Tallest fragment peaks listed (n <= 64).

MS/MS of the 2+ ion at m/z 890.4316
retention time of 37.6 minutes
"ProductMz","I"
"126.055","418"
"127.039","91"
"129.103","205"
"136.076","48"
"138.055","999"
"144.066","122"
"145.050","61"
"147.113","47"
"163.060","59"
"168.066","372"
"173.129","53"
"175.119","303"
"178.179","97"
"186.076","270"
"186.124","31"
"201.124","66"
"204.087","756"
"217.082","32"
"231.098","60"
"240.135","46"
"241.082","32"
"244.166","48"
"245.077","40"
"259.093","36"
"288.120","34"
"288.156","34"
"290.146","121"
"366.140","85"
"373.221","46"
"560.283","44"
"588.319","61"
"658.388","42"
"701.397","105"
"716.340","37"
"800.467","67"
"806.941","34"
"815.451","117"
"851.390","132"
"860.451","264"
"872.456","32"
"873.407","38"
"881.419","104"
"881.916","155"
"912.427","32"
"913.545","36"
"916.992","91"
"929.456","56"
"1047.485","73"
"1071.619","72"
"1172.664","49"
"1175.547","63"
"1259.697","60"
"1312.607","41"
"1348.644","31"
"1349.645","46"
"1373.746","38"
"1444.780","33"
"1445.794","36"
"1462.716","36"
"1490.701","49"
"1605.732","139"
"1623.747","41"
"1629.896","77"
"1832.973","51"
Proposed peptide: SLSYHQGRPFSTEDR
Certainty: very likely
Formula: C76H114N24O26; Calculated mass: 1778.8336 Da; Precursor error: +8.4 ppm; Cleavages seen: 6 of 14; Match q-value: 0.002; Measured neutral mass: 1778.849 Da
Assignments: 136.076 = Y immonium, 173.129 = a2, 175.119 = y1, 201.124 = b2, 288.156 = b3, 290.146 = y2, 716.340 = b6, 851.390 = y7, 881.419 = parent-H2O(2+), 881.916 = parent-NH3(2+), 912.427 = b8-NH3, 929.456 = b8, 1047.485 = y9-NH3, 1175.547 = y10-NH3, 1312.607 = y11-NH3, 1462.716 = a13, 1490.701 = b13, 1605.732 = b14

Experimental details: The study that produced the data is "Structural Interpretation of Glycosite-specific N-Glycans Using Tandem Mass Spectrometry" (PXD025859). The sample: organism: Mus musculus; material: brain; treatment: sialidase. The digest was prepared with trypsin. MS instrument: Orbitrap Fusion Lumos | fragmentation: HCD.